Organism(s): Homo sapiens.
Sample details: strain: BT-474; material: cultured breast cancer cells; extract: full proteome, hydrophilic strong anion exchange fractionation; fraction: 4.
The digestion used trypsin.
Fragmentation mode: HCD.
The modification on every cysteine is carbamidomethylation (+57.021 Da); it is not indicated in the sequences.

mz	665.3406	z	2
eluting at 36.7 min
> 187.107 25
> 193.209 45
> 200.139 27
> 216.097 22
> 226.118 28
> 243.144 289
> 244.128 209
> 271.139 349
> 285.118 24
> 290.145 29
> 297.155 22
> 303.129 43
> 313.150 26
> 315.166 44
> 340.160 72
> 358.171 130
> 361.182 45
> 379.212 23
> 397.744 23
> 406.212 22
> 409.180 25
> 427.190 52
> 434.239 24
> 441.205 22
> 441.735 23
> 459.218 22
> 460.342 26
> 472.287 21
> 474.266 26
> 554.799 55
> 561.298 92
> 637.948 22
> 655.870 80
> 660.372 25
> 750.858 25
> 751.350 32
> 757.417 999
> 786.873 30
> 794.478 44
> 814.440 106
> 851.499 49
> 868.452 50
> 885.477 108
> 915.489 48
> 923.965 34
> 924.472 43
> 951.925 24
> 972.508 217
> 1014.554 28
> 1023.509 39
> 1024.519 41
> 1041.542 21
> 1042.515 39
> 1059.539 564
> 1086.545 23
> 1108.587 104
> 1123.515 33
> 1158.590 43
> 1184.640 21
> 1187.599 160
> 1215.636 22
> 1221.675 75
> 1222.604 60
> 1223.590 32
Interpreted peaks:
  290.145 y2 +DR
  361.182 y3 +A
  474.266 y4 +L
  561.298 y5 +S
  660.372 y6 +V
  757.417 y7 +P
  379.212 y7^2
  885.477 y8 +Q
  972.508 y9 +S
  1059.539 y10 +S
  1215.636 y12 +GV
  271.139 b3 +[Carbamyl]-AGV
  358.171 b4 +S
  868.452 y8-NH3
  434.239 y8-H2O^2
  1042.515 y10-NH3
  340.160 b4-H2O
  427.190 b5-H2O
  1023.509 b11-NH3
  243.144 a3
  187.107 int(VS)
  216.097 int(SQ)
  226.118 int(QP)
  244.128 int(GVS)
  285.118 int(SSQ-H2O)
  303.129 int(SSQ)
  313.150 int(SQP)
  1024.519 b11-NH3 13C
Candidates:
* [Carbamyl]-AGVSSQPVSLADR 99%
Modifications: carbamylation on the N-terminus
Elemental formula: C54H92N18O21
Monoisotopic mass: 1328.6684 Da
Explained intensity: 70%
Protein match: Endosome/lysosome-associated apoptosis and autophagy regulator 1 (ELAPOR1, Q6UXG2)
Residues: 753-765
Precursor neutral mass: 1328.667 Da
Stretches of unproven order: G2-V3, D12-R13